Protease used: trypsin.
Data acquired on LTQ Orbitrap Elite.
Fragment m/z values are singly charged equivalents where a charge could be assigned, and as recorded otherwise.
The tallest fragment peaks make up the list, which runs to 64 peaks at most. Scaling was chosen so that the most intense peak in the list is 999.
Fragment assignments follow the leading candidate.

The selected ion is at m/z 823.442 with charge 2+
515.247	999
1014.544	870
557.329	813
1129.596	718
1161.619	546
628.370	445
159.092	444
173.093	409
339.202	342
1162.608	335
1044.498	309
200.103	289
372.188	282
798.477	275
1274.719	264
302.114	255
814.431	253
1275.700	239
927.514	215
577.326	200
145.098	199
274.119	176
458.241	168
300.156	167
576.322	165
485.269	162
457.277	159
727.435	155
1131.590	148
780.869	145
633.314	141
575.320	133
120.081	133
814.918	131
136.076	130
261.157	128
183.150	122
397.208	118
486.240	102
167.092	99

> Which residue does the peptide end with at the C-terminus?
The residue is lysine (K).

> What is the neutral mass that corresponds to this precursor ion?
Multiplying (m/z − 1.00728) by 2 gives a neutral mass of 1644.869 Da.

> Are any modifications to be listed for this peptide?
No modification to report.

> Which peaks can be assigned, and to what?
y5 at 557.33 | y6 +A at 628.37 | y7 +V at 727.44 | y8 +A at 798.48 | y9 +E at 927.51 | y10 +S at 1014.54 | y11 +F at 1161.62 | y12 +L at 1274.72 | b2 +TA at 173.09 | b4 +AQ at 372.19 | b5 +L at 485.27 | a2 at 145.10 | a5 at 457.28 | parent-H2O++ at 814.43 | parent-NH3++ at 814.92 | AQ internal at 200.10 | EAV internal at 300.16 | AVAP internal at 339.20 | imm F at 120.08

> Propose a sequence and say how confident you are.
TAAQLFSEAVAPAIEK
Chance of being right: 99%

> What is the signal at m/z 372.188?
The m/z 372.188 peak is b4, meaning the first 4 residues (TAAQ), charge 1+.

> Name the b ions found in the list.
b2, b4 and b5.

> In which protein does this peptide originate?
Large ribosomal subunit protein mL41 (MRPL41, Q8IXM3), residues 87 to 102.